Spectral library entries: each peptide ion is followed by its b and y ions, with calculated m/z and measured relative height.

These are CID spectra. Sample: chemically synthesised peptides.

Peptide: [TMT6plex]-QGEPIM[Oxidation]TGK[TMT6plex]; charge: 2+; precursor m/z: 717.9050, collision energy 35
358.229 143 b1
433.297 143 y2
534.345 143 y3
544.293 999 b3
754.430 143 b5
891.517 428 y6
1077.581 143 y8

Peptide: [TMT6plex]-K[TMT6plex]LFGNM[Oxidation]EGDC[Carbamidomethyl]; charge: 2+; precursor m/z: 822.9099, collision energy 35
509.826 80 b5 2+
583.344 40 b6 2+
587.428 120 b1
647.865 240 b7 2+
676.376 80 b8 2+
700.512 80 b2
733.889 999 b9 2+
798.239 40 y7
847.581 80 b3
1018.645 40 b5

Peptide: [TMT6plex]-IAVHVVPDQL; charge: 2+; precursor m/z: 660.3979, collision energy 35
260.160 30 y2
343.254 30 b1
375.187 60 y3
404.222 20 y7 2+
414.291 60 b2
424.781 90 b6 2+
472.240 589 y4
473.308 140 b7 2+
489.274 10 y9 2+
513.360 70 b3
530.821 110 b8 2+
571.309 150 y5
594.851 230 b9 2+
650.419 100 b4
670.377 20 y6
749.487 200 b5
807.436 40 y7
848.556 999 b6
906.504 10 y8
945.608 10 b7
977.541 10 y9
1060.635 20 b8

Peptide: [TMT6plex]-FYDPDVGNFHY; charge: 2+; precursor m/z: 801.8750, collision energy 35
319.140 80 y2
377.239 20 b1
466.208 30 y3
474.714 20 y8 2+
540.302 30 b2
580.251 20 y4
637.273 70 y5
655.329 999 b3
711.338 769 b10 2+
736.341 290 y6
867.409 410 b5
948.421 679 y8
966.477 90 b6
1023.498 50 b7
1063.448 10 y9
1137.541 110 b8
1226.511 20 y10
1284.610 280 b9

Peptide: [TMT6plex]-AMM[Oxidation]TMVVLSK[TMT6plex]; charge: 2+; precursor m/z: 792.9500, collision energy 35
301.207 333 b1
376.276 555 y1
432.248 444 b2
463.308 999 y2
576.392 888 y3
577.330 333 y8 2+
579.283 111 b3
675.460 888 y4
680.331 111 b4
774.529 666 y5
811.371 222 b5
905.569 222 y6
910.440 444 b6
1006.617 222 y7
1009.508 444 b7
1122.592 333 b8
1153.652 222 y8
1209.624 222 b9
1284.693 111 y9

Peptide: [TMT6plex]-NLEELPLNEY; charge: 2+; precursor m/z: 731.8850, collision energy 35
311.124 10 y2
425.167 30 y3
586.340 30 b3
635.304 709 y5
715.382 100 b4
748.388 70 y6
828.466 999 b5
877.430 20 y7
1038.603 90 b7
1152.646 70 b8

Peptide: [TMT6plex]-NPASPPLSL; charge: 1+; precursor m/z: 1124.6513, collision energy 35
344.213 110 b1
429.271 20 y4
441.266 60 b2
512.303 240 b3
526.324 559 y5
599.335 999 b4
613.356 60 y6
696.388 30 b5
781.445 380 y8
906.525 310 b7
993.557 320 b8

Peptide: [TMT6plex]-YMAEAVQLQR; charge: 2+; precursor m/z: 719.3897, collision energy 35
303.178 40 y2
393.234 659 b1
416.262 110 y3
422.238 20 y7 2+
457.756 20 y8 2+
523.277 30 y9 2+
524.274 599 b2
544.320 150 y4
595.311 470 b3
643.389 240 y5
714.426 200 y6
724.354 420 b4
795.391 909 b5
843.468 440 y7
894.459 869 b6
914.505 709 y8
1022.518 559 b7
1045.546 999 y9
1135.602 260 b8
1263.661 340 b9

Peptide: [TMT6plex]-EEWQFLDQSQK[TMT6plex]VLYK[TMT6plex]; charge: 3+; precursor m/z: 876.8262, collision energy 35
359.213 59 b1
376.276 441 y1
488.255 118 b2
539.339 176 y2
554.878 147 y5 2+
652.423 294 y3
662.424 118 y7 2+
674.335 235 b3
726.453 999 y8 2+
751.492 206 y4
783.966 235 y9 2+
802.393 294 b4
840.508 264 y10 2+
914.043 118 y11 2+
939.494 206 b11 2+
949.462 118 b5
978.072 176 y12 2+
989.028 147 b12 2+
1045.570 353 b13 2+
1062.546 88 b6
1071.112 176 y13 2+
1127.101 294 b14 2+
1135.633 206 y14 2+
1177.573 529 b7
1236.808 852 y6
1305.631 88 b8
1392.663 59 b9

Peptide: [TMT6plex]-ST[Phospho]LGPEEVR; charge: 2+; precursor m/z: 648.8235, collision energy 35
274.187 320 y2
317.202 30 b1
400.219 679 y7 2+
403.230 80 y3
498.216 210 b2
532.273 20 y4
611.300 120 b3
629.325 180 y5
668.322 130 b4
686.347 480 y6
765.375 10 b5
799.431 999 y7
894.417 90 b6
1023.460 290 b7
1122.528 70 b8

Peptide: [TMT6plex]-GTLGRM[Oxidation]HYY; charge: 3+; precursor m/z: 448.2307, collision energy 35
182.081 40 y1
345.145 130 y2
357.727 30 b5 2+
388.239 170 b2
431.244 20 b6 2+
478.226 10 y7 2+
499.774 999 b7 2+
558.345 70 b4
581.305 110 b8 2+

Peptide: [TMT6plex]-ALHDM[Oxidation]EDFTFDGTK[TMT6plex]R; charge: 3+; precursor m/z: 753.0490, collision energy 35
345.727 999 y4 2+
666.377 300 b4
690.446 100 y4
726.837 400 b10 2+
796.385 300 y11 2+
1042.014 100 b14 2+
1057.482 200 b7
1567.694 100 b11

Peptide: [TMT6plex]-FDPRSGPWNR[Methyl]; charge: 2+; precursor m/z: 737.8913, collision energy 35
377.239 10 b1
492.266 999 b2
643.331 10 y5
730.363 10 y6
983.517 300 y8

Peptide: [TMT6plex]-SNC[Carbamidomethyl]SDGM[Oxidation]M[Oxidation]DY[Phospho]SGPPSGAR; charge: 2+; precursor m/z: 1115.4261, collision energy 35
431.245 30 b2
584.315 110 y6
591.276 30 b3
641.337 70 y7
678.308 40 b4
728.369 50 y8
776.776 60 y14 2+
793.335 999 b5
850.356 10 b6
971.398 430 y9
997.392 30 b7
1086.425 60 y10
1144.427 20 b8
1233.461 20 y11
1259.454 200 b9
1437.517 460 y13
1502.484 20 b10
1552.544 20 y14
1589.516 20 b11
1646.537 50 b12